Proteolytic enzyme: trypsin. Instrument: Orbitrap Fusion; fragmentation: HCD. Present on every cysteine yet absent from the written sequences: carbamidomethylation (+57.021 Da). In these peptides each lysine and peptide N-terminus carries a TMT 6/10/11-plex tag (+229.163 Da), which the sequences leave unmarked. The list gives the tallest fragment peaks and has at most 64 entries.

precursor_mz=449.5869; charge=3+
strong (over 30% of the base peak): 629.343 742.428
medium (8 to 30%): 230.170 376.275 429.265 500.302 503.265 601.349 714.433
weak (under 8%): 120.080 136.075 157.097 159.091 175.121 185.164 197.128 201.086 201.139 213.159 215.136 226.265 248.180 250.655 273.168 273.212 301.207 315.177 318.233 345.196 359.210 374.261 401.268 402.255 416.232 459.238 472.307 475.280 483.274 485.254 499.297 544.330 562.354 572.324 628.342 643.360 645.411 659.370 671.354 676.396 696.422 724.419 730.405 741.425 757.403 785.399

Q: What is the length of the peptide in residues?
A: Peptide length = 8 residues.

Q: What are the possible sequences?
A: EGSPANWK (99%)

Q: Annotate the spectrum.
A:
y(1)	376.275
y(2)	562.354
y(3)	676.396
b(1)	359.210
b(2)	416.232
b(3)	503.265
b(5)	671.354
b(6)	785.399
y(2)-NH3++	273.168
y(3)-NH3	659.370
y(4)-NH3	730.405
b(3)-H2O	485.254
a(5)	643.360
a(6)	757.403
Imm-W	159.091
whole tag	230.170

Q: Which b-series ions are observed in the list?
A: b1, b2, b3, b5 and b6.

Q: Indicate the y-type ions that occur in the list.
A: y1, y2 and y3.

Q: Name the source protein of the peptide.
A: Actin-like protein 6A (ACTL6A, O96019), residues 231 to 238.